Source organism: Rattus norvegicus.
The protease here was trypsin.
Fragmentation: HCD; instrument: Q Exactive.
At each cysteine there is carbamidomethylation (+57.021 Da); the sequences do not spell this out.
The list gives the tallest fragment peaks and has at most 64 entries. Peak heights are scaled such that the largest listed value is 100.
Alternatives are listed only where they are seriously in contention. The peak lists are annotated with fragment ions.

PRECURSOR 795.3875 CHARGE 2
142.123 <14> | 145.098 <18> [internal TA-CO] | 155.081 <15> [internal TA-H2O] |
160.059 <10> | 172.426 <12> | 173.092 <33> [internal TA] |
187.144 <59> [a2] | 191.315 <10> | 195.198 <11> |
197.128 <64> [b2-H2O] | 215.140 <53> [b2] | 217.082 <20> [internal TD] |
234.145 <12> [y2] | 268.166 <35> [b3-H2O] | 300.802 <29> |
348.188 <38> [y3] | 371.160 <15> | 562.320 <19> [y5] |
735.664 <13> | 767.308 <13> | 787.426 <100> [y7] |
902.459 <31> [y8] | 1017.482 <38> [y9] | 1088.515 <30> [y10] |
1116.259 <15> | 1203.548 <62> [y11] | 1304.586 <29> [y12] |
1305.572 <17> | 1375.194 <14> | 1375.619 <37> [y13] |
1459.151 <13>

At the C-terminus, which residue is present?
It is lysine (K).

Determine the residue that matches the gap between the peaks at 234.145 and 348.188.
Measured gap 114.043 versus residue mass 114.043: a match to asparagine (N).

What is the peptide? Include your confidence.
ITATDADDPQTLNSK
Posterior probability: 99%
Alternatives: -